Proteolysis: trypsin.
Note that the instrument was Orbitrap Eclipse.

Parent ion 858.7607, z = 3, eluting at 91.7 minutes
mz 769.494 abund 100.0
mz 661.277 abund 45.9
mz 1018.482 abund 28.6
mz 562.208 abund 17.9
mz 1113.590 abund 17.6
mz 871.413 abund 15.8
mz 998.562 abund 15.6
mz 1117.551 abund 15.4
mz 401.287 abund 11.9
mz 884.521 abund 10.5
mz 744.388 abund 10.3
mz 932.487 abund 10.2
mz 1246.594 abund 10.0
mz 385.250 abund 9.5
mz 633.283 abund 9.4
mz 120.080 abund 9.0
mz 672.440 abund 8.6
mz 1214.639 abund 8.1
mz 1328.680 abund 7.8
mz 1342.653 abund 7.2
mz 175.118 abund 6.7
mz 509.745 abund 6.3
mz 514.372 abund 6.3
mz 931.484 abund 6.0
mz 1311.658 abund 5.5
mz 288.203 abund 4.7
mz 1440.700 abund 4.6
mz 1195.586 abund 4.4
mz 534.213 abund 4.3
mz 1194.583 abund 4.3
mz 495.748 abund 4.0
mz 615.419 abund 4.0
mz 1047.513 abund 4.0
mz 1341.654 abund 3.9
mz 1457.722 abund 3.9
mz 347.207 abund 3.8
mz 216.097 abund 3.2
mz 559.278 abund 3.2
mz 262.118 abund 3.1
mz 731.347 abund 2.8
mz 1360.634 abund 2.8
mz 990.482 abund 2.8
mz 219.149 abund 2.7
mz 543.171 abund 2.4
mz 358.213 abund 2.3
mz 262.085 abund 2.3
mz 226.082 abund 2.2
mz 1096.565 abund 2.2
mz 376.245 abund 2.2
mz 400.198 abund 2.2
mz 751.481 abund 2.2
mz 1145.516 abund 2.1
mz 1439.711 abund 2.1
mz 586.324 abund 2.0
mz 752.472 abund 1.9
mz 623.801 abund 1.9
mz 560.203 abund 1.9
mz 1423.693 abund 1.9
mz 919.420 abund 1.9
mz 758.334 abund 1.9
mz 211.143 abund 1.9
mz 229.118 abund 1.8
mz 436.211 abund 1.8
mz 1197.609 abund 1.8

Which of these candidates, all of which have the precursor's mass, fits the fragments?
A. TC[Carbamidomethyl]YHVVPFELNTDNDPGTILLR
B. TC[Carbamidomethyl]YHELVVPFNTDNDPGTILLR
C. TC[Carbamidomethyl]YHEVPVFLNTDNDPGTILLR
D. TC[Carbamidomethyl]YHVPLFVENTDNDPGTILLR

D
In terms of matched b and y ions, the counts are 20 for A, 19 for B, 19 for C and 28 for D.

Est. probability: 99%
Fragment matches: 120.080 (imm(F)), 175.118 (y1), 211.143 (internal PL), 216.097 (internal NT), 229.118 (internal VE), 262.085 (b2), 288.203 (y2), 358.213 (internal PLF), 376.245 (y7-18^2), 385.250 (y7^2), 400.198 (internal YHV), 401.287 (y3), 436.211 (b7^2), 509.745 (b8^2), 514.372 (y4), 534.213 (a4), 559.278 (b9^2), 562.208 (b4), 586.324 (internal PLFVE), 615.419 (y5), 623.801 (b10^2), 633.283 (a5), 661.277 (b5), 672.440 (y6), 731.347 (b12^2), 751.481 (y7-18), 752.472 (y7-17), 758.334 (b6), 769.494 (y7), 871.413 (b7), 884.521 (y8), 990.482 (a8), 998.562 (y9), 1018.482 (b8), 1096.565 (y10-17), 1113.590 (y10), 1117.551 (b9), 1197.609 (y11-17), 1214.639 (y11), 1246.594 (b10), 1311.658 (y12-17), 1328.680 (y12), 1360.634 (b11), 1439.711 (y13-18), 1440.700 (y13-17), 1457.722 (y13)